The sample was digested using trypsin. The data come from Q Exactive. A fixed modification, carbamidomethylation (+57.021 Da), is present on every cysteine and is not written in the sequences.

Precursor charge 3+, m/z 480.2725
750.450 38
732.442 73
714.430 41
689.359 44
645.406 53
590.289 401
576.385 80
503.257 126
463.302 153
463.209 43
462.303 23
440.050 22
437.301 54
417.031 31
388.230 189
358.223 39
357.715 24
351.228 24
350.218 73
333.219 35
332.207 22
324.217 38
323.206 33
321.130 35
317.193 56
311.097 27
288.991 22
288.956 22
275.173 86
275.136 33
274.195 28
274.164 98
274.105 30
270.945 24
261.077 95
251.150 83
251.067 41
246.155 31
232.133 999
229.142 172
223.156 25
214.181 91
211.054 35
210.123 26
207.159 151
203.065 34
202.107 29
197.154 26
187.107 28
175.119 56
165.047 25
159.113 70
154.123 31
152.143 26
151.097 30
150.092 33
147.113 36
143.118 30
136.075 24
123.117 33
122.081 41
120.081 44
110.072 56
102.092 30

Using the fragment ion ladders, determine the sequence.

In neutral form, the 3+ precursor at m/z 480.2725 has a mass of 1437.796 Da.

y series, C-terminal end first, starting from the mass of water plus a proton (19.018):
y1 175.119: +156.101 = R
y2 246.155: +71.036 = A
y3 317.193: +71.038 = A
y4 388.230: +71.037 = A
y5 503.257: +115.027 = D
y6 590.289: +87.032 = S
y7 689.359: +99.070 = V
What is left from the last y ion to MH+: 749.44 = residues not identified by this step

Take a proton (1.007) as the start and read the b series from the N-terminus:
b2 251.150: +250.143 = a mass that would fit H + L/I
b3 350.218: +99.068 = V
b4 463.302: +113.084 = L/I
b5 576.385: +113.083 = L/I
b7 750.450: +174.065 = a gap consistent with S + S

Combined: {250.143}VLL{174.065}VSDAAAR. These steps give only the mass of each gap. Read L as L or I.

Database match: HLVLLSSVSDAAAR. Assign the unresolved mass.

Gap 250.143 -> HL (250.143)
Gap 174.065 -> SS (174.064)
The peptide's calculated mass is 1437.794 Da.

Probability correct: 99%
Identified fragments: 175.119 (y1) | 246.155 (y2) | 317.193 (y3) | 388.230 (y4) | 503.257 (y5) | 590.289 (y6) | 689.359 (y7) | 251.150 (b2) | 350.218 (b3) | 463.302 (b4) | 576.385 (b5) | 750.450 (b7) | 645.406 (b6-H2O) | 323.206 (b6-H2O++) | 732.442 (b7-H2O) | 223.156 (a2) | 274.105 (int SDA) | 110.072 (Imm-H)